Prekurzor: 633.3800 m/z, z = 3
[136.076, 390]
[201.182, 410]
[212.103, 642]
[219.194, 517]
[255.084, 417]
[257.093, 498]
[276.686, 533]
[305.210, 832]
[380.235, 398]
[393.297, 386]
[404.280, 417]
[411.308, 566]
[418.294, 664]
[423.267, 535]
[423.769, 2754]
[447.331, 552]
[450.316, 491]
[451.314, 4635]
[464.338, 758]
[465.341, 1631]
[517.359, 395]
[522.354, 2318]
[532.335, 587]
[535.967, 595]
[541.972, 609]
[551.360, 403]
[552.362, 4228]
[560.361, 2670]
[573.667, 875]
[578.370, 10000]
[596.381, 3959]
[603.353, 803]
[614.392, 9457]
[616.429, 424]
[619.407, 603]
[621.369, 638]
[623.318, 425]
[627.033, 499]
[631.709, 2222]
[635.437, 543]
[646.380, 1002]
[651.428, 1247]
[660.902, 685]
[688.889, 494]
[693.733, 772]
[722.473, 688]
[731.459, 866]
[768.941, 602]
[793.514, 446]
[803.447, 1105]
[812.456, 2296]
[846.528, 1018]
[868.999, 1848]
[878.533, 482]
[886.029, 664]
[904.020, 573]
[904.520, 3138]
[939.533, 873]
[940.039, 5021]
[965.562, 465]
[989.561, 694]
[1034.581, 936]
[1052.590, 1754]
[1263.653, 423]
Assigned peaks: 451.314 -> y1+; 522.354 -> y2+; 635.437 -> y3+; 846.528 -> y5+; 423.769 -> y5++; 418.294 -> b1+; 517.359 -> b2+; 616.429 -> b3+; 731.459 -> b4+; 878.533 -> b5+; 965.562 -> b6+; 1052.590 -> b7+; 1034.581 -> b7-H2O+; 305.210 -> tag ion
Candidates, best first:
1. (itraq8)-IVVDFSSPNIAK(itraq8): 0.99
Molecular formula: C73[13C]14H144N20[15N]2O24; Cleavages seen: 10 of 11; Source protein: arginine--tRNA ligase (PHATRDRAFT_36013, B7G052); Location: 94-105; Precursor neutral mass: 1897.118 Da; Order taken from the database: P8-N9

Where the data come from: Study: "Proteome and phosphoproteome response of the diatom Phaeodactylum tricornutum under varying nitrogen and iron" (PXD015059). The sample material stems from Phaeodactylum tricornutum. Recorded for this sample: material: cells. Proteolytic enzyme: trypsin. Spectrometer: LTQ Orbitrap Velos.